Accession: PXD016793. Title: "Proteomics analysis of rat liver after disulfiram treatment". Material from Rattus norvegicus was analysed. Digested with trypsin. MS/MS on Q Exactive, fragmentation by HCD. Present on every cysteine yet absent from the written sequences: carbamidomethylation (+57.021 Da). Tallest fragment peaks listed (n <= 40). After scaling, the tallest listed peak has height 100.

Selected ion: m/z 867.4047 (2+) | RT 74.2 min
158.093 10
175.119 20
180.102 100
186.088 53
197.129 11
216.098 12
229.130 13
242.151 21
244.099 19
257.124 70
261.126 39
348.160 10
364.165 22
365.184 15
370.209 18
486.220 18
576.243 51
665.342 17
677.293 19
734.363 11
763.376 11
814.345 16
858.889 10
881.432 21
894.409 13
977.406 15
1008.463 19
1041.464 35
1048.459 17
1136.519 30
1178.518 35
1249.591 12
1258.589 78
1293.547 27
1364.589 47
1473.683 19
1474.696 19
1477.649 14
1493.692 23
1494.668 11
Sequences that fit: {"LM[Oxidation]SQPLAYHTPDCGK": "99%"}
Modified residues: oxidation on M2
Formula: C74H116N20O24S2
Calculated mass: 1732.7913 Da
Share of listed intensity explained: 32%
Bonds covered: 9 of 14
Peak identities:
m/z 364.165: y3
m/z 576.243: y5
m/z 677.293: y6
m/z 814.345: y7
m/z 977.406: y8
m/z 1048.459: y9
m/z 1258.589: y11
m/z 1473.683: y13
m/z 261.126: b2
m/z 348.160: b3
m/z 197.129: b2-CH4SO
m/z 858.889: parent-NH3^2+
m/z 1474.696: y13 iso1